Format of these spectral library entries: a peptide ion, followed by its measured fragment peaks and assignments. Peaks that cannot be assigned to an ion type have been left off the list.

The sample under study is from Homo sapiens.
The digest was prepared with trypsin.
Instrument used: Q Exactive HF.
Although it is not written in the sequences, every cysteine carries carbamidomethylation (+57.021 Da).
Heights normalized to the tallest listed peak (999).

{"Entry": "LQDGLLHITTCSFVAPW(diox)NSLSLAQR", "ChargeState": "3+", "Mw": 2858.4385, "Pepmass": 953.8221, "peak_list": [[215.139, 51, "IT internal"], [242.150, 74, "b2"], [244.094, 52, "QD internal"], [316.130, 101, "PW(diox) internal"], [374.215, 74, "y3"], [487.299, 50, "y4"], [574.329, 185, "y5"], [602.310, 159, "y10²⁺"], [687.417, 97, "y6"], [749.430, 51, "a7"], [774.449, 210, "y7"], [777.429, 179, "b7"], [888.494, 190, "y8"], [890.515, 156, "b8"], [1089.534, 254, "y9-NH3"], [1106.554, 150, "y9"], [1203.615, 999, "y10"], [1274.651, 490, "y11"], [1321.662, 110, "b12-H2O"], [1339.669, 101, "b12"], [1373.724, 107, "y12"], [1468.725, 67, "b13-H2O"], [1469.721, 80, "b13-NH3"], [1486.730, 65, "b13"], [1585.797, 53, "b14"], [1656.834, 60, "b15"]]}
Confidence: 90%